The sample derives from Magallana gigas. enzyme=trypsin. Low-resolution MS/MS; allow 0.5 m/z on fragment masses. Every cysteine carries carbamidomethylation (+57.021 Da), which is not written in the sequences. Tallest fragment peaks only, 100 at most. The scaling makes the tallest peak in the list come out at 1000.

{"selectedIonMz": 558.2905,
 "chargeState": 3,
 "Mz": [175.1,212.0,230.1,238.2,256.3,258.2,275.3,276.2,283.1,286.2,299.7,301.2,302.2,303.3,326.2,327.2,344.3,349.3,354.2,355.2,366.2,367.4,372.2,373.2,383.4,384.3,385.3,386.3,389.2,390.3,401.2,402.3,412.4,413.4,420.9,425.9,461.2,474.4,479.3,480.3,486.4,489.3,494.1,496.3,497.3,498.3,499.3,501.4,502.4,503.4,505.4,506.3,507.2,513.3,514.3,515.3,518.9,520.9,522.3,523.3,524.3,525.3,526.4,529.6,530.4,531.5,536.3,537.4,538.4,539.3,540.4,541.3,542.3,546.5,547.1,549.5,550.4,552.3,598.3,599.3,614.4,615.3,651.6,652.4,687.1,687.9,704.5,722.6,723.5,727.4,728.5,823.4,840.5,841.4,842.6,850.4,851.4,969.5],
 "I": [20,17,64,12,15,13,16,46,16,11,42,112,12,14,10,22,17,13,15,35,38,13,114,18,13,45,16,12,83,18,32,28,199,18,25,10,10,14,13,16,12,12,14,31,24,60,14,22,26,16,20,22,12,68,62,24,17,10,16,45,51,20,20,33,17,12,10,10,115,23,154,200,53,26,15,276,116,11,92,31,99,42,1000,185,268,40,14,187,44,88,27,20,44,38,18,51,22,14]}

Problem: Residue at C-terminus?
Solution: R = arginine.

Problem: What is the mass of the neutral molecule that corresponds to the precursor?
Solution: Applying (m/z − 1.00728) × 3 yields 1671.850 Da.

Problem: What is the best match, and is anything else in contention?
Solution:
1) DNAAPRPGAPGAPPQTR (prob. 0.99)

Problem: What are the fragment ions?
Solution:
- 651.6: y13²⁺
- 687.1: y14²⁺
- 412.4: y8²⁺
- 722.6: y15²⁺
- 538.4: b12²⁺
- 372.2: b4
- 301.2: b3
- 598.3: y5
- 230.1: b2
- 850.4: b9
- 276.2: y2
- 299.7: y5²⁺
- 599.3: y5 M+1
- 501.4: y4
- 851.4: b9 M+1
- 823.4: y8
- 373.2: b4 M+1

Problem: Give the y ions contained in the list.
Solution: y2, y4, y5, y8, y13, y14 and y15.

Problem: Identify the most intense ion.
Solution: You are looking at y13²⁺ at m/z 651.6, which corresponds to the last 13 residues (PRPGAPGAPPQTR), charge 2+.